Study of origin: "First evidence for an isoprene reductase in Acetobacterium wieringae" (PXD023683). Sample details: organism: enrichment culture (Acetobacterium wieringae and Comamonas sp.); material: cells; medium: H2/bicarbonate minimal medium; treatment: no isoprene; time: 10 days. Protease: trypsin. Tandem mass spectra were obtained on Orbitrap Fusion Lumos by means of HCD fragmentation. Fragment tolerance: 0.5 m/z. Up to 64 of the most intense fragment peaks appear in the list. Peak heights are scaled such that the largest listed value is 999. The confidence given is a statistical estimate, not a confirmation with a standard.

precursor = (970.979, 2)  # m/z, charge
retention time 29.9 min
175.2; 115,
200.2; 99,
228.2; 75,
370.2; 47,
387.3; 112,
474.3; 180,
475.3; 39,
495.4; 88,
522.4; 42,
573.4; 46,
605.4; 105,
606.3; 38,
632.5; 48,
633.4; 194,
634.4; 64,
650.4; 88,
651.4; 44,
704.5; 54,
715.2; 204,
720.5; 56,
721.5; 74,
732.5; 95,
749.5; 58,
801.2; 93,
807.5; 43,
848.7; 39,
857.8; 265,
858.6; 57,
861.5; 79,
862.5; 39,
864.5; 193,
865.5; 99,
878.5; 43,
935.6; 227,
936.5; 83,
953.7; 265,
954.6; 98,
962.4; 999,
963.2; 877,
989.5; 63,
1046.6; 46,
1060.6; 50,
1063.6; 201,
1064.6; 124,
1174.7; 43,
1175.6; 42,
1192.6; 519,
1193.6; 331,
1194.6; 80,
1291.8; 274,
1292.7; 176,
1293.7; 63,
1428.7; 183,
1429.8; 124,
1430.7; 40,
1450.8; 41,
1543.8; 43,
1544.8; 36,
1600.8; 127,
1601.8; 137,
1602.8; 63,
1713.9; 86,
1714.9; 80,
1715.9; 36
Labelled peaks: 175.2 [y1 +R] | 387.3 [y3 +PD] | 474.3 [y4 +S] | 573.4 [y5 +V] | 720.5 [y6 +F] | 807.5 [y7 +S] | 864.5 [y8 +G] | 935.6 [y9 +A] | 1063.6 [y10 +Q] | 1192.6 [y11 +E] | 1291.8 [y12 +V] | 1428.7 [y13 +H] | 715.2 [y13^2+] | 1543.8 [y14 +D] | 1600.8 [y15 +G] | 801.2 [y15^2+] | 1713.9 [y16 +L] | 857.8 [y16^2+] | 228.2 [b2 +QV] | 650.4 [b6] | 749.5 [b7 +V] | 878.5 [b8 +E] | 1046.6 [y10-NH3] | 1174.7 [y11-H2O] | 495.4 [b5-H2O] | 632.5 [b6-H2O] | 633.4 [b6-NH3] | 732.5 [b7-NH3] | 861.5 [b8-NH3] | 989.5 [b9-NH3] | 1060.6 [b10-NH3] | 1450.8 [b14-NH3] | 200.2 [a2] | 721.5 [a7] | 962.4 [p-H2O^2+] | 475.3 [y4 isotope] | 634.4 [b6-NH3 isotope] | 651.4 [b6 isotope] | 862.5 [b8-NH3 isotope] | 865.5 [y8 isotope] | 936.5 [y9 isotope] | 1064.6 [y10 isotope] | 1193.6 [y11 isotope] | 1292.7 [y12 isotope] | 1429.8 [y13 isotope] | 1544.8 [y14 isotope] | 1601.8 [y15 isotope] | 1714.9 [y16 isotope]
Top candidate: QVLGDHVEQAGSFVSPDR
Est. probability: 99%
Modified residues: none
Chemical formula: C83H129N25O29
Explained intensity: 77%
Bond coverage: 15 of 17
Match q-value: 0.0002
Observed mass: 1939.943 Da
Order not shown by the fragments: Q1-V2, P16-D17